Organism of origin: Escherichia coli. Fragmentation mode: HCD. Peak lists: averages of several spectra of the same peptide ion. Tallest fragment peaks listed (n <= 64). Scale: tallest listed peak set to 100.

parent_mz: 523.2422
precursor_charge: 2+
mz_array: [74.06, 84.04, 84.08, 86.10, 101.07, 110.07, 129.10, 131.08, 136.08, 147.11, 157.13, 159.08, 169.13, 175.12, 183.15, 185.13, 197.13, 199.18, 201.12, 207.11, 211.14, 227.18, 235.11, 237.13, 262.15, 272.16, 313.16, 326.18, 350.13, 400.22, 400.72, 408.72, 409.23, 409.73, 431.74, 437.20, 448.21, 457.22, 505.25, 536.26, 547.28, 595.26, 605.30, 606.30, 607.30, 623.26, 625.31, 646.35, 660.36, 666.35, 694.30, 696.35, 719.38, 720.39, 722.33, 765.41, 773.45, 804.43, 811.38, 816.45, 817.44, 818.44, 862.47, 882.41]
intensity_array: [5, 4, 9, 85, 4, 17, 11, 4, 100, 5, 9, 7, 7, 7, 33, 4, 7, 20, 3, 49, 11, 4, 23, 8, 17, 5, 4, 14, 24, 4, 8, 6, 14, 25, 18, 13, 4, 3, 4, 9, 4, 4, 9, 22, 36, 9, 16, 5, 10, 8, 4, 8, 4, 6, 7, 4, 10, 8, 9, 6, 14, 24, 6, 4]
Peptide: YADAPAMHVA
Confidence: firm, 99%
Modifications: none | Molecular formula: C46H68N12O14S | Share of listed intensity explained: 35% | Bond coverage: 6 of 9 | Protein: Formate-dependent phosphoribosylglycinamide formyltransferase (purT, P33221) | Residues the ladder does not order: P5-A6, H8-A10
Peak assignments: 326.18 (y3), 457.22 (y4), 625.31 (y6), 313.16 (y6^2), 696.35 (y7), 811.38 (y8), 882.41 (y9), 235.11 (b2), 350.13 (b3), 207.11 (a2), 437.20 (internal-PAMH), 536.26 (internal-PAMHV), 110.07 (Imm-H), 136.08 (Imm-Y)